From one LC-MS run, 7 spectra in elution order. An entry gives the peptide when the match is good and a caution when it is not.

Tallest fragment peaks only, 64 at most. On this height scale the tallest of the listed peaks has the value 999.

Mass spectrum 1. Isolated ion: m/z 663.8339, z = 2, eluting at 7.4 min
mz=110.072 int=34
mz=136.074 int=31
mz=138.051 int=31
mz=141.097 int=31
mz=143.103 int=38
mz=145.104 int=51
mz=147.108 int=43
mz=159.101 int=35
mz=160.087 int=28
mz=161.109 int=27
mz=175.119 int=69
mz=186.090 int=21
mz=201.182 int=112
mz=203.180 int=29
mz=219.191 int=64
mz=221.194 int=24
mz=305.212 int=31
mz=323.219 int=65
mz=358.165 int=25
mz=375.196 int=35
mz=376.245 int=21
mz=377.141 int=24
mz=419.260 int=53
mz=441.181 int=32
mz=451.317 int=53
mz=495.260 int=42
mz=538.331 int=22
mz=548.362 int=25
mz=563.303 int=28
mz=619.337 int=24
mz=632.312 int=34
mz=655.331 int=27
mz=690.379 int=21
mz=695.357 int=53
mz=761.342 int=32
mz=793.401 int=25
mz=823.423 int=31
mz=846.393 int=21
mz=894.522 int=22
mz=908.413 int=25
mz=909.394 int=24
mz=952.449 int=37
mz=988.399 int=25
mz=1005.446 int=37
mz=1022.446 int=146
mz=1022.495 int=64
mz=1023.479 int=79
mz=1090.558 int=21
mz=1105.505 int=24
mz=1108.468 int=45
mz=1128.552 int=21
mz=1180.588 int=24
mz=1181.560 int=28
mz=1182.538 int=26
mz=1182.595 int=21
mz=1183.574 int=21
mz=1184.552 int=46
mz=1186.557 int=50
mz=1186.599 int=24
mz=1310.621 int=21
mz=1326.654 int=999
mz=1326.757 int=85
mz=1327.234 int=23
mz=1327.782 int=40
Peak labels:
m/z 175.12: y1
m/z 305.21: intact tag
m/z 358.17: y3-NH3
m/z 375.20: y3
m/z 419.26: b1
m/z 538.33: a2
m/z 632.31: y5
m/z 655.33: p-NH3^2+
m/z 695.36: b3
m/z 761.34: y6
m/z 823.42: b4
m/z 908.41: y7
m/z 952.45: b5
m/z 1326.65: p
Top hit: (itraq8)-NFEQEAER 70% or none of these 30%

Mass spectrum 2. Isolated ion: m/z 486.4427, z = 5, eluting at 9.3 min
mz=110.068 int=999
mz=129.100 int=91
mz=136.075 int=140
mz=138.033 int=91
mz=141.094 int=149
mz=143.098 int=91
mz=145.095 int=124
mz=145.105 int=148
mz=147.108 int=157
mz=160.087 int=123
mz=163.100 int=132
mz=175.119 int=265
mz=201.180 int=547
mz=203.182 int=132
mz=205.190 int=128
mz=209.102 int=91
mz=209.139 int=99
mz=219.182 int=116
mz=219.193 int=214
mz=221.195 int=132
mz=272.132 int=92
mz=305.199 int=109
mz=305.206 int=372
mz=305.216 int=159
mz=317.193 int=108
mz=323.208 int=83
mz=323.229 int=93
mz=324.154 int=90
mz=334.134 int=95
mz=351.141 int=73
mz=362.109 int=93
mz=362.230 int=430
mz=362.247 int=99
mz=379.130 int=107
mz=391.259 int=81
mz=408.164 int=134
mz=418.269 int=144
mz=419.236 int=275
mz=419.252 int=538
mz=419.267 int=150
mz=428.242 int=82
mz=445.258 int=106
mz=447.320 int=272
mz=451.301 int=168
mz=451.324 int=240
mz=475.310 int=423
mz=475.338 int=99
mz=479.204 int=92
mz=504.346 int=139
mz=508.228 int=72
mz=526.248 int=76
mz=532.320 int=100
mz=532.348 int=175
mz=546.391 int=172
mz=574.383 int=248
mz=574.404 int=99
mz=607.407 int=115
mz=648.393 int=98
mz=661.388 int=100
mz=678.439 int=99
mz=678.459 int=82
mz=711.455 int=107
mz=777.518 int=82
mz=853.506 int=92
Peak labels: none
Top hit: unknown

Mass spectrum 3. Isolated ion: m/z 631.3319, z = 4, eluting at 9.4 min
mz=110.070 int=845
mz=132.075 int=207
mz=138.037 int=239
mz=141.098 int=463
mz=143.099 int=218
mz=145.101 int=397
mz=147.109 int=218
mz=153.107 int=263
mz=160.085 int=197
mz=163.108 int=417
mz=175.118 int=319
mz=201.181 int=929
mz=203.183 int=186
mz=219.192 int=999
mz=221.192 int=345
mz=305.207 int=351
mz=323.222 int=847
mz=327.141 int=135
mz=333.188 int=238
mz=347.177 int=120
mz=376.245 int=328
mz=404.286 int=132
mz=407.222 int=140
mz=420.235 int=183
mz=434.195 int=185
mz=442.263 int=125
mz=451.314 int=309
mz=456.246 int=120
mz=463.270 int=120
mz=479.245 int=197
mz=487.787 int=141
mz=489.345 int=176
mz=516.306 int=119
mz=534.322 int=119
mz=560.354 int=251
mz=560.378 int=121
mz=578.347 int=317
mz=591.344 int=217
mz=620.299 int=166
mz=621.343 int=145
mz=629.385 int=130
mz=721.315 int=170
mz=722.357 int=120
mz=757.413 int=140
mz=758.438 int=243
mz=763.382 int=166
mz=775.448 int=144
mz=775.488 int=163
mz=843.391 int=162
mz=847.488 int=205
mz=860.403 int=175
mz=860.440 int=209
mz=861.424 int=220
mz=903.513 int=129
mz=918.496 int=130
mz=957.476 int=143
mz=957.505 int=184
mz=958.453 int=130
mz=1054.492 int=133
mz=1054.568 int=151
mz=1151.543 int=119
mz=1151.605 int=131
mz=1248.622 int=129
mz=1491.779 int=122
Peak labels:
m/z 175.12: y1
m/z 333.19: y3
m/z 376.25: b1
m/z 479.25: y9^2+
m/z 578.35: b3
m/z 758.44: b5-H2O
m/z 843.39: y8-NH3
m/z 847.49: b6
m/z 860.40: y8
m/z 957.48: y9
m/z 1248.62: y12
Top hit: (itraq8)-ATTPTAAPATSPPPPPSEVDASR 75% or none of these 25%

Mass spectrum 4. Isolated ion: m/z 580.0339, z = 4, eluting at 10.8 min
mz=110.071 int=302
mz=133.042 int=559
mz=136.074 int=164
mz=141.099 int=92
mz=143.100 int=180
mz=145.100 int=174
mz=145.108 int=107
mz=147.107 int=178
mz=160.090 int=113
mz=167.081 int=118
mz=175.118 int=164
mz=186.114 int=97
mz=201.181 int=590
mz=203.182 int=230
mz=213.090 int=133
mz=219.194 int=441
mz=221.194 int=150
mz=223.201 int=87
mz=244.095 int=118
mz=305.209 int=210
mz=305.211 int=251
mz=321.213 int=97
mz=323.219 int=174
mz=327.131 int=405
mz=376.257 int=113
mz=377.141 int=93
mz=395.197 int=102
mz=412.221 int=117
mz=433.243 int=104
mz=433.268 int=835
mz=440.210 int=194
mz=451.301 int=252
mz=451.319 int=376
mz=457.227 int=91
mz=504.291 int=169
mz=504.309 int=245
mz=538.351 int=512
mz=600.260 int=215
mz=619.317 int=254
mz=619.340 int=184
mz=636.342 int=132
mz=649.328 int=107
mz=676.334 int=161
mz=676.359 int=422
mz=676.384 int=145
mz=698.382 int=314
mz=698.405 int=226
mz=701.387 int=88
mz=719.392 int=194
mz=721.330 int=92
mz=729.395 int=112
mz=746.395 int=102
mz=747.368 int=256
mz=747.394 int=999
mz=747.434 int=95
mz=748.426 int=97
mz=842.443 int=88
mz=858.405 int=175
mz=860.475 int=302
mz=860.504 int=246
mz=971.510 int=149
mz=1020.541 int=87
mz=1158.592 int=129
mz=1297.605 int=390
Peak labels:
m/z 133.04: immonium C(cam)
m/z 244.10: int ADG
m/z 305.21: intact tag
m/z 327.13: int PNN(deam)
m/z 433.27: b1
m/z 451.32: y1
m/z 504.31: b2
m/z 538.35: y2
m/z 619.34: b3
m/z 676.36: b4
m/z 698.38: y3
m/z 729.40: b5-H2O
m/z 747.39: b5
m/z 858.41: y4
m/z 860.48: b6
m/z 971.51: y5
m/z 1297.61: y8
Top hit: (itraq8)-QADGALC(cam)PNN(deam)LC(cam)C(cam)SK(itraq8) 45% or (itraq8)-QADGALC(cam)PN(deam)NLC(cam)C(cam)SK(itraq8) 45% or (itraq8)-QADGALC(cam)PNNLC(cam)C(cam)SK(itraq8) via the M+1 peak 10%

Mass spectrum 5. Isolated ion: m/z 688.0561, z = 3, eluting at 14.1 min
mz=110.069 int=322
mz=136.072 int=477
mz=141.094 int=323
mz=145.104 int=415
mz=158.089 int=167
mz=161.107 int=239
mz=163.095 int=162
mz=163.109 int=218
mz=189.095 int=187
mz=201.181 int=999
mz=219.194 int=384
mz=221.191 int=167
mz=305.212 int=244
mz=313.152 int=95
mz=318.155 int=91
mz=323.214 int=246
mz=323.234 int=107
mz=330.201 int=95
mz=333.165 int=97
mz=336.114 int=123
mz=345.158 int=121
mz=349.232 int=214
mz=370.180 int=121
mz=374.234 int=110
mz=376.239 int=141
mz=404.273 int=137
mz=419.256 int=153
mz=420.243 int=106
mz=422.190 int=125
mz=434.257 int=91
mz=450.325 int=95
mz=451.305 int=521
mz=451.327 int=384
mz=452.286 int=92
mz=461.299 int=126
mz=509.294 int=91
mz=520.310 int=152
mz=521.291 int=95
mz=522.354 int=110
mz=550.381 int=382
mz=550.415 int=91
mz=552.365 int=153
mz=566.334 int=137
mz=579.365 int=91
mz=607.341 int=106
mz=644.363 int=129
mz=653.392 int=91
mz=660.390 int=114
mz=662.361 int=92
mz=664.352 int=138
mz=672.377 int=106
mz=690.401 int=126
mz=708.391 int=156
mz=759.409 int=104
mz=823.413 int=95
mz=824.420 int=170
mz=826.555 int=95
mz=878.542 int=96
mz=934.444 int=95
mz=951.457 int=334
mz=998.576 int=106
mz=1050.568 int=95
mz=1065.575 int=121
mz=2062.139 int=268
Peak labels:
m/z 305.21: intact tag
m/z 419.26: b1
m/z 520.31: b2
m/z 550.38: y2
m/z 607.34: b3
m/z 708.39: b4
m/z 823.41: b5
m/z 934.44: b6-NH3
m/z 951.46: b6
m/z 998.58: y6
m/z 2062.14: p
Top hit: (itraq8)-NTSTN(deam)QIN(deam)GYIVK(itraq8) 50% or (itraq8)-NTSTN(deam)QINGYIVK(itraq8) via the M+1 peak 25% or none of these 25%
Either deamidation, or the instrument picked a heavier isotope.

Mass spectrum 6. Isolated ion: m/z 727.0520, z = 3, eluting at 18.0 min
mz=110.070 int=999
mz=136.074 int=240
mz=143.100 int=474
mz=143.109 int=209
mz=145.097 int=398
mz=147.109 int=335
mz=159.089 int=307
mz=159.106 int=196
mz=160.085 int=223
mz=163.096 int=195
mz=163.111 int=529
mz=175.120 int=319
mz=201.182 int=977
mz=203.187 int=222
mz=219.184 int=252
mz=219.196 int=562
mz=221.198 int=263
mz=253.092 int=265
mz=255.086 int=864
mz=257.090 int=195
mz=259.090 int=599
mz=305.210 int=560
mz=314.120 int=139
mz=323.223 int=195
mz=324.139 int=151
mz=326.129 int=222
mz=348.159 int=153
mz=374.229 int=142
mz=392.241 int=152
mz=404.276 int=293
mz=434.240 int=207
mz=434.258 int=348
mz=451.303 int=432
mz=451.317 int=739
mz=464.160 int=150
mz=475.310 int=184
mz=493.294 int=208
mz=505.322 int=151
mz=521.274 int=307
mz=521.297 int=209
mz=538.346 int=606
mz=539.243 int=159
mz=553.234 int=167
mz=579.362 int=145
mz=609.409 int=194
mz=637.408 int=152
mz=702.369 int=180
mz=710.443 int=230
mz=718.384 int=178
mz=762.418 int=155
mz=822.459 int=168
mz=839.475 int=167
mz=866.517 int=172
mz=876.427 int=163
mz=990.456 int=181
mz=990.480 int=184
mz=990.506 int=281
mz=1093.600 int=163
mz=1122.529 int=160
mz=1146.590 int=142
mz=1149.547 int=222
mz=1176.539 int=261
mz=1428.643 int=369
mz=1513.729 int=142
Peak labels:
m/z 110.07: immonium H
m/z 159.09: immonium W
m/z 434.26: b1
m/z 451.32: y1
m/z 493.29: a2
m/z 521.30: b2
m/z 538.35: y2
m/z 637.41: y3
m/z 876.43: b5
m/z 990.48: b7
m/z 1176.54: b8
m/z 1428.64: b10
Top hit: (itraq8)-ESPEEGGWHDLVSK(itraq8) via the M+1 peak 99%

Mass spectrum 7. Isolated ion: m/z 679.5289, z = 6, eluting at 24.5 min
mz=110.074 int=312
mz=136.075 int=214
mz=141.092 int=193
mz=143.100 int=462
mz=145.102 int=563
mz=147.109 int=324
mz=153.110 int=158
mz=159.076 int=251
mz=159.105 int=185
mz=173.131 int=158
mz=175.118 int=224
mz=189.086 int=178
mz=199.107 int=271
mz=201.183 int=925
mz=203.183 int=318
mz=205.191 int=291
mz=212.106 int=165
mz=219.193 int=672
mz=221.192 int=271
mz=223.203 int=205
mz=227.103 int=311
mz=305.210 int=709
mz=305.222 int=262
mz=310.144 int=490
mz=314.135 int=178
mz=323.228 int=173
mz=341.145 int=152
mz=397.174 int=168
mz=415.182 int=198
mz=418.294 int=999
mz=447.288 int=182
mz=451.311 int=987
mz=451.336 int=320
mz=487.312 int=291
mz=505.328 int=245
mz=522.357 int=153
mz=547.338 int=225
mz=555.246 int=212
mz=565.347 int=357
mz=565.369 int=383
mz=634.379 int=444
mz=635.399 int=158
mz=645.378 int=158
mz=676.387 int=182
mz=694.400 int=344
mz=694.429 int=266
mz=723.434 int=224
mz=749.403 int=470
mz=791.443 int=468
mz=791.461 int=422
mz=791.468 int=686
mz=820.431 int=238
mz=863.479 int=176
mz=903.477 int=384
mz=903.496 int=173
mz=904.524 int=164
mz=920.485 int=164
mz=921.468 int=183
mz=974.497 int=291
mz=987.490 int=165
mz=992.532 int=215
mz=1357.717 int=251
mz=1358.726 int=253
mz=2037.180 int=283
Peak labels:
m/z 305.21: intact tag
m/z 314.14: int PSE
m/z 341.15: int PEN
m/z 415.18: int PSET
m/z 418.29: b1
m/z 451.31: y1
m/z 487.31: b2-H2O
m/z 505.33: b2
m/z 565.37: y2
m/z 634.38: b3
m/z 676.39: y3-H2O
m/z 694.40: y3
m/z 749.40: b4
m/z 791.46: y4
m/z 820.43: b5
m/z 903.48: b6-H2O
m/z 920.49: y5
m/z 921.47: b6
m/z 974.50: b7-H2O
m/z 992.53: b7
Top hit: (itraq8)-LSEN(deam)ATAAASIEVENK(itraq8)PSETSAIASAEPENK(itraq8) 90%

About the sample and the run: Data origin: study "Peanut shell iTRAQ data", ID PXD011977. Source organism: Arachis hypogaea. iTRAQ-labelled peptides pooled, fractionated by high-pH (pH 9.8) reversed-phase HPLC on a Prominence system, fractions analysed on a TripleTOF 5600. Sample conditions: run type: fraction series; material: shell; extract: high-pH reversed-phase peptide fraction; itraq channels: mixed treatment conditions. Enzymatic digestion was performed using trypsin. Instrument: TripleTOF 5600.